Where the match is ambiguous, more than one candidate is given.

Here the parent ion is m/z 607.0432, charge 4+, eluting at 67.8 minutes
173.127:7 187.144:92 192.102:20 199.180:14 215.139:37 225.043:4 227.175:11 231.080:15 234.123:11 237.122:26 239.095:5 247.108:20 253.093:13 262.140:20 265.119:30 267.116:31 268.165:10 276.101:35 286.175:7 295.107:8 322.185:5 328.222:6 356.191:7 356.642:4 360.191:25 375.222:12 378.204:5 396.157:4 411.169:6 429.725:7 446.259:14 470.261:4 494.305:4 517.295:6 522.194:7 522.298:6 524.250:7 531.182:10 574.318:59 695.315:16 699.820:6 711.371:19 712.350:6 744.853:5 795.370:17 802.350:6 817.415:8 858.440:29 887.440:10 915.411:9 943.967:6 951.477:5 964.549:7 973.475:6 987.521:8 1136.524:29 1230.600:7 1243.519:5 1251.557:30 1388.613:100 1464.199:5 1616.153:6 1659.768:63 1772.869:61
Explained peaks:
262.140,y2
375.222,y3
446.259,y4
517.295,y5
574.318,y6
711.371,y7
356.191,y7²⁺
858.440,y8
429.725,y8²⁺
973.475,y9
1136.524,y10
1251.557,y11
1388.613,y12
1659.768,y15
1772.869,y16
276.101,b3
522.194,b5-H2O
187.144,int. TI-CO
199.180,int. IL-CO
215.139,int. TI
227.175,int. IL
237.122,int. YT-CO
247.108,int. YT-H2O
253.093,int. HD
265.119,int. YT
268.165,int. LAT-H2O
286.175,int. LAT
328.222,int. TIL
360.191,int. YTI-H2O
378.204,int. YTI
396.157,int. MYT
531.182,int. HDYD
Putative peptide: SGMYTILATVHDYDFHGAALDK [near certain]
Formula: C109H161N27O34S
Precursor mass error: +0.7 ppm
Backbone bonds with an ion: 14 of 21
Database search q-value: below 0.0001
Protein's organism: Sordaria macrospora
Order not shown by the fragments: S1-M3, Y4-I6, A8-V10, D21-K22

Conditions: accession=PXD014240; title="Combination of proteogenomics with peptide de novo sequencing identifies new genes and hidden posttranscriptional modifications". Organism: Sordaria macrospora. The proteins underwent trypsin digestion.